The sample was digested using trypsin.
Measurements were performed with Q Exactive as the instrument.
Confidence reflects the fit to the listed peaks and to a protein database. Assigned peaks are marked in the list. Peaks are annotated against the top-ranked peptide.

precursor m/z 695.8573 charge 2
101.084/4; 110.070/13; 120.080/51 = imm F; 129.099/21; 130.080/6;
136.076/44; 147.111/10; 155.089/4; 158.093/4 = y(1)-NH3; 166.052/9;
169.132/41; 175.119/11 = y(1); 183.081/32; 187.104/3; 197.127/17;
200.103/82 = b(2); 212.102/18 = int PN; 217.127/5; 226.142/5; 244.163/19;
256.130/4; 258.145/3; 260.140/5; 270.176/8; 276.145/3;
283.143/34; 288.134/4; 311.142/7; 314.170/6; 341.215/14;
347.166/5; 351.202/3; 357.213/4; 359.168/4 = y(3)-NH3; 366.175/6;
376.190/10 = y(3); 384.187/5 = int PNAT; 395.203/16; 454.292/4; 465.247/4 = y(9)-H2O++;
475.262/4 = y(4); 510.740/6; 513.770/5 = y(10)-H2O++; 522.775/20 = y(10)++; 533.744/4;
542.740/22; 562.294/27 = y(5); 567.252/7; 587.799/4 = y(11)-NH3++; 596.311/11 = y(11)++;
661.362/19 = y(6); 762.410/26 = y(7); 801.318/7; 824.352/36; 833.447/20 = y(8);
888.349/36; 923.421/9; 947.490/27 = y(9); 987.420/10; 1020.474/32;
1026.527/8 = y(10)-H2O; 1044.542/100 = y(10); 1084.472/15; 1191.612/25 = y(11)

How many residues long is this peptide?
13 amino acid residues.

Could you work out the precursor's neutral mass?
1389.700 Da. Working: subtract the proton mass 1.00728 from the m/z, then multiply by 2.

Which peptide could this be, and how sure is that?
AQFPNATVSVSNR
Confidence: 99%

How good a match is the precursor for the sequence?
The computed m/z is 695.8573; the error is therefore 0.0 ppm.

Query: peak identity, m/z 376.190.
At m/z 376.190: y(3), corresponding to the last 3 residues (SNR), charge 1+.

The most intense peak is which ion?
m/z 1044.542 is y(10): the last 10 residues (PNATVSVSNR), charge 1+.

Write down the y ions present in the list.
y1, y3, y4, y5, y6, y7, y8, y9, y10 and y11.